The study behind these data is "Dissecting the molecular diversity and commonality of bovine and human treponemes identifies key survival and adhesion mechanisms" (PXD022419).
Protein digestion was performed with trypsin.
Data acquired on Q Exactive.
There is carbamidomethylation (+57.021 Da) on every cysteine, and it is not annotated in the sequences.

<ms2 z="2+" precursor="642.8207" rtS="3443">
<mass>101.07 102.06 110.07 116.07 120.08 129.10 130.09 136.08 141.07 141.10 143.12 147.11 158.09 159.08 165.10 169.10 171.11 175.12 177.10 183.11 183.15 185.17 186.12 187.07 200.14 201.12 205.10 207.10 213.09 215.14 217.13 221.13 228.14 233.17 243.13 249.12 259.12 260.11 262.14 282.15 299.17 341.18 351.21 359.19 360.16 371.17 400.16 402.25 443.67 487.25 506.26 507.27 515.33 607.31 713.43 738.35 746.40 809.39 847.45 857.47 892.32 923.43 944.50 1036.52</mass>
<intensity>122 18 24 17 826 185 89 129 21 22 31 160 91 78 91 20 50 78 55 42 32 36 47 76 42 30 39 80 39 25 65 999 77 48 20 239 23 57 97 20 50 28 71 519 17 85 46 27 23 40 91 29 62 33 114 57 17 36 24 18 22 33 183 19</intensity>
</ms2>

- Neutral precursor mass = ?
  Subtract 1.00728 from the m/z and multiply the result by 2: 1283.627 Da.

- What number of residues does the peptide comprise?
  A total of 11 residues.

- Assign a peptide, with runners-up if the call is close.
  TFLNAMTFPDK (99%)

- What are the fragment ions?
  221.13 a2 | 120.08 imm. F | 359.19 y3 | 249.12 b2 | 129.10 y1-H2O | 147.11 y1 | 262.14 y2 | 506.26 y4 | 130.09 y1-NH3 | 228.14 LN internal | 738.35 y6 | 299.17 LNA internal | 200.14 LN-CO internal | 213.09 PD internal | 809.39 y7 | 607.31 y5 | 923.43 y8 | 341.18 y3-H2O | 1036.52 y9 | 360.16 FPD internal

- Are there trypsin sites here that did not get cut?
  Missed cleavages: none.

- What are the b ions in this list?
  b2.

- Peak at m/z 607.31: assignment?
  m/z 607.31: y5, the last 5 residues (TFPDK), charge 1+.

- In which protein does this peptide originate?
  Peptidase M16C associated domain-containing protein (HMPREF9195_02076, A0AA87TE74, Treponema medium), residues 92 to 102.